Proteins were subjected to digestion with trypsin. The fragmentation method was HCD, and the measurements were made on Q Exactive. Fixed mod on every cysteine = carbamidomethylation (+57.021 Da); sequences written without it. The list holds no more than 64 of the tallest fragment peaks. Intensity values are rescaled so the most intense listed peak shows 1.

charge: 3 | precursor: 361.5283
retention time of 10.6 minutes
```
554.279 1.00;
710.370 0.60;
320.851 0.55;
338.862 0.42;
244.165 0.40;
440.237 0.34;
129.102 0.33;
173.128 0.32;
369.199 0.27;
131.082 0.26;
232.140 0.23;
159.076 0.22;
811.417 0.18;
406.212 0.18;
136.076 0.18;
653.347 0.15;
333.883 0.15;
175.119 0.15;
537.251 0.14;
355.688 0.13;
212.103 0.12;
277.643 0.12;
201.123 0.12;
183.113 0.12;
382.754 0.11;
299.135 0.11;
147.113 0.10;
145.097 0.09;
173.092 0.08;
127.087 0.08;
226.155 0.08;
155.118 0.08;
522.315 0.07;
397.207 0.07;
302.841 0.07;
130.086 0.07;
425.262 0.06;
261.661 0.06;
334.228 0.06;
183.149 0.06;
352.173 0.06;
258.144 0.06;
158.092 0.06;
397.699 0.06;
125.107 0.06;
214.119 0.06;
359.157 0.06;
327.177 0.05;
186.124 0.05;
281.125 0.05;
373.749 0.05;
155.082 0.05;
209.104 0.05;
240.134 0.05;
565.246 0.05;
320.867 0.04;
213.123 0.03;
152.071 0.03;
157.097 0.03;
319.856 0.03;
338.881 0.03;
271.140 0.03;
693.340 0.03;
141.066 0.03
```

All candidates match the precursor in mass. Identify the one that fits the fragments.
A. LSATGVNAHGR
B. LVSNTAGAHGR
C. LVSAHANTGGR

Option A, LSATGVNAHGR.

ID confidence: 99%
Fragment matches:
| m/z | ion |
|---|---|
| 129.102 | internal-GV-CO |
| 131.082 | internal-SA-CO |
| 141.066 | internal-SA-H2O |
| 145.097 | internal-AT-CO |
| 155.082 | internal-AT-H2O |
| 157.097 | internal-GV |
| 158.092 | y1-NH3 |
| 159.076 | internal-SA |
| 173.092 | internal-AT |
| 173.128 | a2 |
| 175.119 | y1 |
| 183.113 | b2-H2O |
| 186.124 | internal-VN-CO |
| 201.123 | b2 |
| 209.104 | internal-AH |
| 214.119 | internal-VN |
| 232.140 | y2 |
| 240.134 | internal-TGV-H2O |
| 244.165 | a3 |
| 258.144 | internal-TGV |
| 271.140 | internal-GVN |
| 277.643 | y5++ |
| 327.177 | y6++ |
| 352.173 | y3-NH3 |
| 355.688 | y7++ |
| 369.199 | y3 |
| 397.207 | y8-H2O++ |
| 397.699 | y8-NH3++ |
| 406.212 | y8++ |
| 440.237 | y4 |
| 537.251 | y5-NH3 |
| 554.279 | y5 |
| 653.347 | y6 |
| 693.340 | y7-NH3 |
| 710.370 | y7 |
| 811.417 | y8 |